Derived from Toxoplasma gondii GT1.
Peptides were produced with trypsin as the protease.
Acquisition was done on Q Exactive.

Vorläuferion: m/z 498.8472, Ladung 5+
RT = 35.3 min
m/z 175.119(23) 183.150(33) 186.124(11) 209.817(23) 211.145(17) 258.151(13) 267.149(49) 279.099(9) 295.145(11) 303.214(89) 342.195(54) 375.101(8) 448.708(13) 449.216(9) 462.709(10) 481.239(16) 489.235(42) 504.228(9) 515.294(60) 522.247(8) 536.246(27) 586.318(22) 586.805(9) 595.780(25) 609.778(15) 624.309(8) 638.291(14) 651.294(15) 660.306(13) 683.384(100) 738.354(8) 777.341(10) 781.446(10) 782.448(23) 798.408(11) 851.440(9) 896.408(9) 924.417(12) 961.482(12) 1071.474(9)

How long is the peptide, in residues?
22 residues.

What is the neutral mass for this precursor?
The expression (m/z − 1.00728) × 5 evaluates to 2489.200 Da.

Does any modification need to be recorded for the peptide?
The answer is no.

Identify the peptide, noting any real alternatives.
FFGPSHHFGGFTPLYDPAPDKR
Reliability: firm

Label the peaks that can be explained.
- 175.119: y1
- 303.214: y2
- 515.294: y4
- 258.151: y4^2+
- 683.384: y6
- 342.195: y6^2+
- 798.408: y7
- 961.482: y8
- 481.239: y8^2+
- 586.318: y10^2+
- 295.145: b2
- 449.216: b4
- 536.246: b5
- 1071.474: b10
- 609.778: b11^2+
- 660.306: b12^2+
- 651.294: b12-H2O^2+
- 267.149: a2
- 183.150: internal-PL-CO
- 211.145: internal-PL
- 279.099: internal-YD
- 489.235: internal-PLYD

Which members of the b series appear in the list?
b2, b4, b5, b10, b11 and b12.

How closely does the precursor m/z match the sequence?
Referenced to the computed m/z of 498.8456, the error is +3.2 ppm.

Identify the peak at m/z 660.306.
The peak at m/z 660.306 is assigned to b12^2+, which represents the first 12 residues (FFGPSHHFGGFT), charge 2+.